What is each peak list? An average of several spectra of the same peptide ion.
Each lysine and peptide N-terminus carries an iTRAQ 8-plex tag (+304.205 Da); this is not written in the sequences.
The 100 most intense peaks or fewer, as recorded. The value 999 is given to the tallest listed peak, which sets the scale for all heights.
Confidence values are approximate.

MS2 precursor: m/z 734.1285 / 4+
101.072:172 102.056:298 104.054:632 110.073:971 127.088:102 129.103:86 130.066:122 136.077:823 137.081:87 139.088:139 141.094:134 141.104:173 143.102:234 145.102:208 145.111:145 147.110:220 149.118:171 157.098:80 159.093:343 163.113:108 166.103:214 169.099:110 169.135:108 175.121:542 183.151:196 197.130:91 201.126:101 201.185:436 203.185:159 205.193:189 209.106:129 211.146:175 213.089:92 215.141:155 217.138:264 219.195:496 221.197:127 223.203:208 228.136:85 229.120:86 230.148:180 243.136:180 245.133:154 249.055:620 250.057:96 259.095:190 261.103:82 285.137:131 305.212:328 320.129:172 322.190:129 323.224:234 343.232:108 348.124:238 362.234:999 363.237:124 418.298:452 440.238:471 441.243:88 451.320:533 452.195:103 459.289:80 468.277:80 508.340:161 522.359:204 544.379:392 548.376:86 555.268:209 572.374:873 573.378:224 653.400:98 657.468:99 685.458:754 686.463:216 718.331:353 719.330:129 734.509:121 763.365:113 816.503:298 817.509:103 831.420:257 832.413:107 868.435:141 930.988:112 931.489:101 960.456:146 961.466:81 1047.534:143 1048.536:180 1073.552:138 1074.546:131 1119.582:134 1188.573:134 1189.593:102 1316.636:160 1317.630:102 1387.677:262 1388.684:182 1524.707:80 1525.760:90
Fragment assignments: y1 (175.121) | y3 (440.238) | y4 (555.268) | y5 (718.331) | y6 (831.420) | y7 (960.456) | y8 (1073.552) | y9 (1188.573) | y10 (1316.636) | y11 (1387.677) | y12 (1524.707) | b1 (362.234) | b2 (459.289) | b3 (572.374) | b4 (685.458) | b5 (816.503) | b14^2 (930.988) | a3 (544.379) | a4 (657.468) | int PI-CO (183.151) | int DL-CO (201.126) | int HA (209.106) | int PI (211.146) | int LE-CO (215.141) | int LM-CO (217.138) | int DL (229.120) | int LE (243.136) | int LM (245.133) | int FH (285.137) | int HAQD (452.195) | Q immonium (101.072) | E immonium (102.056) | M immonium (104.054) | H immonium (110.073) | Y immonium (136.077) | tag ion (305.212) | Y immonium isotope (137.081) | b1 isotope (363.237) | y3 isotope (441.243) | b3 isotope (573.378) | b4 isotope (686.463) | y5 isotope (719.330) | b5 isotope (817.509) | y6 isotope (832.413) | b14^2 isotope (931.489) | y7 isotope (961.466) | y8 isotope (1074.546) | y9 isotope (1189.593) | y10 isotope (1317.630) | y11 isotope (1388.684)
Proposed sequence: GPILMLEGFFHAQDLEIYDQHR
How sure: very strong, 99%
Modifications: only the fixed ones
Formula: C127[13C]7H201N34[15N]O37S
Monoisotopic mass: 2932.4849 Da
Explained intensity: 59%

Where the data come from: Sample organism: Escherichia coli. MS/MS fragmentation: HCD.